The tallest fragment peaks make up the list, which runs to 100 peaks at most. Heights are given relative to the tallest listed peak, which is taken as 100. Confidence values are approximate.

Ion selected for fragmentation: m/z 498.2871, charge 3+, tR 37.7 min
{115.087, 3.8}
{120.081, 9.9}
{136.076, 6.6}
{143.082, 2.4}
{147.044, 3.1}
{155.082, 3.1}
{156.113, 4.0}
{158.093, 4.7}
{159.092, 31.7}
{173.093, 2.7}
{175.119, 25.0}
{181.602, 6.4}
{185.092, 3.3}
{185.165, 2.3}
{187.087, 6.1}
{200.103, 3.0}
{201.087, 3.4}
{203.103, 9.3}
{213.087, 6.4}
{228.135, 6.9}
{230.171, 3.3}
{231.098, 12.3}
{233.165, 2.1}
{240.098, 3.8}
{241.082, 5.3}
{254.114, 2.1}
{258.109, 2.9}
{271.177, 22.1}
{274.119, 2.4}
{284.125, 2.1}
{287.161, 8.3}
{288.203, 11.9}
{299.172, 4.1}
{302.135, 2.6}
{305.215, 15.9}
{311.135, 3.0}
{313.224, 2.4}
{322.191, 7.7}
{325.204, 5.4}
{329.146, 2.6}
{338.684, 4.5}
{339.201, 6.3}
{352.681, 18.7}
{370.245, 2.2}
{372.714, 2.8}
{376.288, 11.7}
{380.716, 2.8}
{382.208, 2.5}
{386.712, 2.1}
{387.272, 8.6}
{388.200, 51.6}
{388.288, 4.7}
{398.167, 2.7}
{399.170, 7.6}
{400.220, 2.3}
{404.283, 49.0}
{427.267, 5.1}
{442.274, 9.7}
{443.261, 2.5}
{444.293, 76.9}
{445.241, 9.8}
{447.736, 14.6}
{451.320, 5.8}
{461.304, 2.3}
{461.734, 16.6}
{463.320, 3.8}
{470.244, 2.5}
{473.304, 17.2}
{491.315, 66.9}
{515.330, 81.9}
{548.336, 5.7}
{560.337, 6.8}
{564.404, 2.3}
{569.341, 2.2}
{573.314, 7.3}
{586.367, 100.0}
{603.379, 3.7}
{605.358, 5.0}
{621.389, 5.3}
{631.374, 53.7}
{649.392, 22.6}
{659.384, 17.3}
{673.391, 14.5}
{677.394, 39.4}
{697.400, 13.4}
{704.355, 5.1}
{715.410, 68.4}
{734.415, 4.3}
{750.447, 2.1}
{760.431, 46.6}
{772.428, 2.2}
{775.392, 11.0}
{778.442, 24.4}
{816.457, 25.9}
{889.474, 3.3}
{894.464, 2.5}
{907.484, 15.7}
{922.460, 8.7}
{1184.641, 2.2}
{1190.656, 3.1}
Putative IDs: {"(+304.21)-VSWTEAAGVIR": "near certain, 99%"}
Share of listed intensity explained: 67%
Bond coverage: 10 of 10
From protein: Quinone oxidoreductase-like protein 1 (Cryzl1, Q921W4)
Protein positions: 117-127
Organism: Mus musculus
Stretches of unproven order: none
Peak assignments: 115.087 (int. AA-CO), 143.082 (int. AA), 158.093 (y1-NH3), 159.092 (imm(W)), 173.093 (int. EA-CO), 175.119 (y1), 200.103 (int. AAG), 201.087 (int. EA), 203.103 (int. TE-CO), 213.087 (int. TE-H2O), 228.135 (int. AGV), 231.098 (int. TE), 271.177 (y2-NH3), 274.119 (int. SW), 284.125 (int. TEA-H2O), 288.203 (y2), 299.172 (int. AAGV), 302.135 (int. TEA), 305.215 (tag ion), 329.146 (int. EAAG), 370.245 (y3-NH3), 376.288 (a1), 387.272 (y3), 400.220 (y8-NH3++), 404.283 (b1), 427.267 (y4-NH3), 444.293 (y4), 463.320 (a2), 473.304 (b2-H2O), 491.315 (b2), 515.330 (y5), 569.341 (y6-NH3), 586.367 (y6), 659.384 (b3-H2O), 677.394 (b3), 697.400 (y7-H2O), 715.410 (y7), 750.447 (a4), 760.431 (b4-H2O), 778.442 (b4), 816.457 (y8), 889.474 (b5-H2O), 907.484 (b5)

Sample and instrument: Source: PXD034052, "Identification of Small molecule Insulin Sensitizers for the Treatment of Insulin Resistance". Organism: Mus musculus. Conditions of this sample: multiplex: pooled TMTpro-16plex channels of mixed experimental conditions. Proteins were subjected to digestion with trypsin. These are HCD spectra acquired on Orbitrap Eclipse.